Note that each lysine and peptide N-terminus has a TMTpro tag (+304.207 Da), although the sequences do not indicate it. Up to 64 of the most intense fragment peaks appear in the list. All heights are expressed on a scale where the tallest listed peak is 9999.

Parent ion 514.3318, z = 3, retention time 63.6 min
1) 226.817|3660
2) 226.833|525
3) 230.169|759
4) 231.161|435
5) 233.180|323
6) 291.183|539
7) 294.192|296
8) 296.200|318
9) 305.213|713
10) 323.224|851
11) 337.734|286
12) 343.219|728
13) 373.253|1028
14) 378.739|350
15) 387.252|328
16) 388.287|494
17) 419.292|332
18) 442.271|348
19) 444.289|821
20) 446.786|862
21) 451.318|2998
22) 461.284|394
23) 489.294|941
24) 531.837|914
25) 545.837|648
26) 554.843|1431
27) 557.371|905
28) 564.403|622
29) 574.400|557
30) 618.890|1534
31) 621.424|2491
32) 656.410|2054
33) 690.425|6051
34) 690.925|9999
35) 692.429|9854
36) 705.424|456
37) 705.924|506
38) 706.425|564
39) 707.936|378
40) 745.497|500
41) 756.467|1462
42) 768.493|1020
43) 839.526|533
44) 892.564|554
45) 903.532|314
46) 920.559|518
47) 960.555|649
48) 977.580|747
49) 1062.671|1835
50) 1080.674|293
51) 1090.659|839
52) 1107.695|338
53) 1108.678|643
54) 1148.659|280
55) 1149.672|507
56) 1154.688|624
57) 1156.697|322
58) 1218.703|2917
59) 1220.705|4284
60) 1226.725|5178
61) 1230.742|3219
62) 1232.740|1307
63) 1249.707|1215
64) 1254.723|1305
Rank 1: RLQAFGLK - very high
Chemical formula: C59[13C]14H123N15[15N]4O16 | Calculated mass: 1539.9746 Da | Mass error: -0.7 ppm | Bond coverage: 7 of 7 | Precursor neutral mass: 1539.974 Da
Marked peaks: {"b(1)(2+)": 231.16, "cleaved tag": 305.21, "b(3)-NH3(2+)": 343.22, "b(4)-NH3(2+)": 378.74, "b(4)(2+)": 387.25, "y(1)": 451.32, "b(6)(2+)": 489.29, "b(7)(2+)": 545.84, "b(2)-NH3": 557.37, "y(2)": 564.40, "b(2)": 574.40, "y(3)": 621.42, "b(4)-NH3": 756.47, "y(4)": 768.49, "y(5)": 839.53, "a(5)": 892.56, "b(5)-NH3": 903.53, "b(5)": 920.56, "b(6)-NH3": 960.56, "b(6)": 977.58, "a(7)": 1062.67, "y(7)": 1080.67, "b(7)": 1090.66}

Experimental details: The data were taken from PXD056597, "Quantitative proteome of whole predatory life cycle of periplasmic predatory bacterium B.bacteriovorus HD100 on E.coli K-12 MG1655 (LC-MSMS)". The sample was sourced from Bdellovibrio bacteriovorus HD100. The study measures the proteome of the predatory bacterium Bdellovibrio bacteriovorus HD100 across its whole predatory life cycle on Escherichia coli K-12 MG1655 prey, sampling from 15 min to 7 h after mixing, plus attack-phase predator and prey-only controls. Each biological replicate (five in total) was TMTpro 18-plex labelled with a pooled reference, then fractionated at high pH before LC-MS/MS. Sample details: strain: HD100 and K-12 MG1655; material: cell pellet; genotype: wild type; medium: Ca/HEPES buffer. Cleaved with trypsin. The instrument used was Orbitrap Fusion Lumos.